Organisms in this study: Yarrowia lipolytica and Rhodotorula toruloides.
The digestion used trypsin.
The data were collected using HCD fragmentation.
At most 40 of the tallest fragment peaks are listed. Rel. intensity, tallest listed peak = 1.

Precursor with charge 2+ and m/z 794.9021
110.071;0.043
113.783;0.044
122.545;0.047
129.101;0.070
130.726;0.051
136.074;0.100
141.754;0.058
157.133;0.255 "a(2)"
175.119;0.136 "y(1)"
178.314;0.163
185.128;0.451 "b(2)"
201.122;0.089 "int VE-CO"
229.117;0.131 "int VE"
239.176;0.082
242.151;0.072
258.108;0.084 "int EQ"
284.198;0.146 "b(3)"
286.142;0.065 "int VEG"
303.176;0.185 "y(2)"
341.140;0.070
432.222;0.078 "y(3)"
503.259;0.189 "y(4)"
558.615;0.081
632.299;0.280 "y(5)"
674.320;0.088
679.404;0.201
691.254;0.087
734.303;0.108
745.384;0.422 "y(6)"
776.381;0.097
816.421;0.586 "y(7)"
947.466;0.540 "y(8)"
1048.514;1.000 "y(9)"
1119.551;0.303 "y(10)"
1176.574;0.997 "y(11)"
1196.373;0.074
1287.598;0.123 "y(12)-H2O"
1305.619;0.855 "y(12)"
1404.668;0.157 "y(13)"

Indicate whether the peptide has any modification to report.
No modifications to list.

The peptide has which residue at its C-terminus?
Arginine, i.e. R.

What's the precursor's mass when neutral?
Taking the proton mass 1.00728 off the m/z and then multiplying by 2 gives 1587.790 Da.

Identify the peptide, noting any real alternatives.
ALVEGATMALEAEQR (99%)

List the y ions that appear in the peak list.
y1, y2, y3, y4, y5, y6, y7, y8, y9, y10, y11, y12 and y13.

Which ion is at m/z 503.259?
The peak at m/z 503.259 is the ion y(4), which here means the last 4 residues (AEQR), charge 1+.

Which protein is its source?
BY PROTMAP: gi|342319919|gb|EGU11864.1| Pre-mRNA-processing ATP-dependent RNA helicase PRP5 [Rhodotorula glutinis ATCC 204091] (FGENESH: predicted gene_2.226, A0A0K3CDE0, Rhodotorula toruloides), residues 1199 to 1213 (other genes whose proteins hold it: 3).